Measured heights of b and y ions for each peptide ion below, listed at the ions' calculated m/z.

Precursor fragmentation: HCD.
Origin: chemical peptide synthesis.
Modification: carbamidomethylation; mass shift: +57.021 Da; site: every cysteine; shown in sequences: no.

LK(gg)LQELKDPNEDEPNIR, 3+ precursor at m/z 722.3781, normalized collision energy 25
175.119 3 y(1)
356.229 26 b(2)
372.188 1 y(6)++
469.313 13 b(3)
499.299 21 y(4)
541.814 15 b(8)++
542.257 33 y(9)++
590.340 2 b(9)++
597.372 4 b(4)
599.770 6 y(10)++
628.341 16 y(5)
647.362 4 b(10)++
663.818 15 y(11)++
711.883 8 b(11)++
720.360 18 y(12)++
726.414 8 b(5)
743.368 19 y(6)
769.396 6 b(12)++
784.881 13 y(13)++
833.918 6 b(13)++
839.499 10 b(6)
848.910 28 y(14)++
872.411 11 y(7)
905.453 100 y(15)++
939.466 1 b(15)++
967.594 2 b(7)
986.454 6 y(8)
1026.521 6 y(16)++
1082.620 14 b(8)
1083.506 25 y(9)
1198.533 13 y(10)
1326.628 2 y(11)

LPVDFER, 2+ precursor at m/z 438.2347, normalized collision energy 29
175.119 14 y(1)
211.144 9 b(2)
304.162 2 y(2)
381.693 100 y(6)++
451.230 26 y(3)
566.257 83 y(4)
665.325 80 y(5)
762.378 54 y(6)

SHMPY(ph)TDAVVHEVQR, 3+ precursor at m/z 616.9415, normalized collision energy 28
175.119 8 y(1)
225.098 55 b(2)
303.178 2 y(2)
334.677 17 y(5)++
356.139 35 b(3)
384.212 9 y(6)++
402.246 6 y(3)
433.746 2 y(7)++
469.264 9 y(8)++
531.289 14 y(4)
659.768 1 b(11)++
668.347 31 y(5)
698.816 4 y(11)++
747.343 100 y(12)++
767.416 23 y(6)
812.863 61 y(13)++
866.484 6 y(7)
912.296 6 b(7)
937.521 2 y(8)
983.333 12 b(8)
1082.401 10 b(9)
1153.596 6 y(10)
1181.470 5 b(10)